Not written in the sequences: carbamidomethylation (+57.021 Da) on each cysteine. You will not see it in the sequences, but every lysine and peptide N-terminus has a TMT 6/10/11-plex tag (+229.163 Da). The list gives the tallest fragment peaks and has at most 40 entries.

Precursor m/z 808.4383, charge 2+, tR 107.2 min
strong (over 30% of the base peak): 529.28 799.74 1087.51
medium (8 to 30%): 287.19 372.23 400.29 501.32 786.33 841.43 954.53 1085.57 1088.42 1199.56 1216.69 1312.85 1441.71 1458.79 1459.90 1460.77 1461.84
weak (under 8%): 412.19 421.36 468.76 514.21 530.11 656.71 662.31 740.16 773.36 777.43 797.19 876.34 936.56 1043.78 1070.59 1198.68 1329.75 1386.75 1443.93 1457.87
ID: GLEPNTLMNLER
Confidence in the match: secure
Modifications: only the fixed ones; Molecular formula: C66[13C]4H119N18[15N]O22S; Theoretical neutral mass: 1614.8602 Da; Precursor error: +1.1 ppm; Intensity explained: 76%; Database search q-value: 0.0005; Protein: inositol-3-phosphate synthase (PAPYR_1227, A0ABQ8USF5); Neutral mass: 1614.862 Da; Residues whose order the peaks leave open: P4-N5
Labelled peaks: 287.19 (b1), 372.23 (a2), 400.29 (b2), 501.32 (a3), 514.21 (y4-NH3), 529.28 (b3), 530.11 (b3 isotope), 662.31 (y5), 799.74 (precursor-H2O++), 841.43 (b6), 876.34 (y7), 936.56 (b7-H2O), 954.53 (b7), 1070.59 (y9-NH3), 1085.57 (b8), 1087.51 (y9), 1088.42 (y9 isotope), 1198.68 (y10-H2O), 1199.56 (b9), 1216.69 (y10), 1312.85 (b10), 1329.75 (y11), 1441.71 (b11)

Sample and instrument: Sample organism: Paratrimastix pyriformis. Experimental condition: material: cells; tmt channels: differential centrifugation subcellular fractions (LOPIT). Digested with trypsin. The instrument was Orbitrap Fusion, and the fragmentation method was CID. MS2 resolution: low (0.5 m/z tolerance).